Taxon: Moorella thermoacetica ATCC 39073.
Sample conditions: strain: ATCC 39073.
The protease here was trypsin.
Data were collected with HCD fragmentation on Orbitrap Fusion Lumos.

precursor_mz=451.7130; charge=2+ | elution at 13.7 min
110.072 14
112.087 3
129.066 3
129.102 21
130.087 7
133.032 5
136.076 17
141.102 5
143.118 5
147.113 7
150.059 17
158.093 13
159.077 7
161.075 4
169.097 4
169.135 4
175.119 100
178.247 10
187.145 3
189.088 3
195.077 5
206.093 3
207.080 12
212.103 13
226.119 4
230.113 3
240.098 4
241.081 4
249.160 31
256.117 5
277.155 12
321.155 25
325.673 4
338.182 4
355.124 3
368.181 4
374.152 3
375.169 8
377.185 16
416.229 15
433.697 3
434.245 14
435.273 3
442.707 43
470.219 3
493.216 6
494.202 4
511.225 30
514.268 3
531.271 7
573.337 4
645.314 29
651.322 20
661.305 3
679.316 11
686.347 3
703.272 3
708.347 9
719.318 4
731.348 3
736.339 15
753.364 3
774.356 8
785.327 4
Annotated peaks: [(442.707, "parent-H2O++"), (511.225, "b4-NH3"), (645.314, "y6"), (150.059, "y1"), (377.185, "b7++"), (736.339, "b7-NH3"), (207.080, "y2"), (679.316, "b6-NH3"), (375.169, "y4"), (774.356, "y7"), (531.271, "y5"), (256.117, "b4-NH3++"), (240.098, "b2-H2O"), (368.181, "b7-H2O++"), (226.119, "internal PAG"), (241.081, "b2-NH3"), (230.113, "a2"), (753.364, "b7"), (112.087, "imm. R-NH3"), (355.124, "b3-NH3")]
Match: QENRPAGM
Posterior probability: 99%
Elemental formula: C35H59N13O13S
Mass error: +4.3 ppm
Matched intensity: 34%
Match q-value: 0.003
Measured neutral mass: 901.411 Da
Cleavage: one end was not made by the enzyme